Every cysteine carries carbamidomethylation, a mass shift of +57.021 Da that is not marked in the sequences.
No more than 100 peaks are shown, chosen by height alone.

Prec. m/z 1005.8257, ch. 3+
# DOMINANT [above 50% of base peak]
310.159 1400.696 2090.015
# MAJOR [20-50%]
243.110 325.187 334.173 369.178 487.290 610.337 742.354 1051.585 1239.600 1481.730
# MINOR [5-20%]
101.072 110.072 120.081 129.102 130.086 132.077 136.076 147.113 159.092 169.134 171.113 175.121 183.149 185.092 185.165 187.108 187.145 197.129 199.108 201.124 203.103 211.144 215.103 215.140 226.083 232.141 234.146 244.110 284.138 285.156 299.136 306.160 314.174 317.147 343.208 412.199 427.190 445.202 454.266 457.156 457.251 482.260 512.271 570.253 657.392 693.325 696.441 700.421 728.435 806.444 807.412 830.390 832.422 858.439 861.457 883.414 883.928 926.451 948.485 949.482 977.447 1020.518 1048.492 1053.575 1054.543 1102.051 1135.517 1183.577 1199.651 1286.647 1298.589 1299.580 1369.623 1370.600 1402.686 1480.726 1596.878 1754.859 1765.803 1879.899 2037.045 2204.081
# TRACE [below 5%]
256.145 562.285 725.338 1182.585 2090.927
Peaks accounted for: y1 +K 147.113, y2 +S 234.146, y5 +NDV 562.285, y6 +M 693.325, y7 +H 830.390, y8 +F 977.447, y9 +A 1048.492, y10 +S 1135.517, y11 +Y 1298.589, y12 +A 1369.623, y15^2+ +PWL 883.414, y16 +N 1879.899, y18 +PI 2090.015, y19^2+ +L 1102.051, b2 +TT 203.103, b3 +N 317.147, b4 +Q 445.202, b9 926.451, y1-H2O 129.102, y1-NH3 130.086, b2-H2O 185.092, b3-H2O 299.136, b4-H2O 427.190, internal-QPV 325.187, internal-PVGD 369.178, internal-PVGDL 482.260, immonium Q 101.072, immonium H 110.072, immonium F 120.081, immonium Y 136.076, immonium W 159.092
Rank 1: TTNQPVGDLPINPWLAYSAFHMNDVSK (0.99)
Modifications: none; Molecular formula: C136H203N35O41S; Monoisotopic mass: 3014.4596 Da; Precursor neutral mass: 3014.455 Da; Order not fixed by the main ion series: P5-D8, P10-I11, P13-L15, N23-V25

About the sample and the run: The sample is from Trypanosoma brucei. Recorded for this sample: material: cells; time: bloodstream form. Protease: trypsin. The spectra were recorded on Q Exactive. Processing: isotope clusters collapsed and converted to charge 1; other peaks left as measured.